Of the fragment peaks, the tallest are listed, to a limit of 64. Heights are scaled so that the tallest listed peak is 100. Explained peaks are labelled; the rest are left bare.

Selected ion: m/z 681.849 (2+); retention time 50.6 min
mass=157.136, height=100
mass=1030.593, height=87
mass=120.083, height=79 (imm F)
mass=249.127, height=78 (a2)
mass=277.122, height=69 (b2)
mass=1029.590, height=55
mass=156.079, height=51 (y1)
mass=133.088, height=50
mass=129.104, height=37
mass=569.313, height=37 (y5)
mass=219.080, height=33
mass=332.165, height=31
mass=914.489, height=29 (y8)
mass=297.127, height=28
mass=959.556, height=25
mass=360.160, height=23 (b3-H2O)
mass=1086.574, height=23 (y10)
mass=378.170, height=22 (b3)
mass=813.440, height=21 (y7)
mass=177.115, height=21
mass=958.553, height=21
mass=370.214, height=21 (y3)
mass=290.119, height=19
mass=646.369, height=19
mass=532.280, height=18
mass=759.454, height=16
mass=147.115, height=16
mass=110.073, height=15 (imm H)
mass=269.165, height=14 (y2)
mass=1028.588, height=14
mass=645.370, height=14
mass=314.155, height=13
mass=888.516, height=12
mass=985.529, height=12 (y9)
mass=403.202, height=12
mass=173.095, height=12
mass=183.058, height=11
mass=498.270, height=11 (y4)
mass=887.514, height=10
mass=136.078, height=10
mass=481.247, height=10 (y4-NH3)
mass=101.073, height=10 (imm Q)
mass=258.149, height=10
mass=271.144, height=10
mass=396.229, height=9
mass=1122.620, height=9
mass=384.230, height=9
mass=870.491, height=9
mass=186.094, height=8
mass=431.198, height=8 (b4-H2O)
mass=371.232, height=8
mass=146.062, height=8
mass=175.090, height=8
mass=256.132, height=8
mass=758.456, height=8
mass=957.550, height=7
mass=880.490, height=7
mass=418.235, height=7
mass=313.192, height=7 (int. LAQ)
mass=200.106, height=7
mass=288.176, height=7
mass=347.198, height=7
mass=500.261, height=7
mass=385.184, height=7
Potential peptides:
1) FETATMLAQTIH [secure]
Modifications: none
Formula: C60H95N15O19S
Calculated monoisotopic mass: 1361.6649 Da
Explained intensity: 39%
Protein: Alpha,alpha-phosphotrehalase (treC, A0A7Z8D0K5)
Position in protein: 340-351
Specificity: one end was not made by the enzyme

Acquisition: The digesting enzyme was trypsin. Fragmentation: HCD; instrument: Q Exactive HF-X.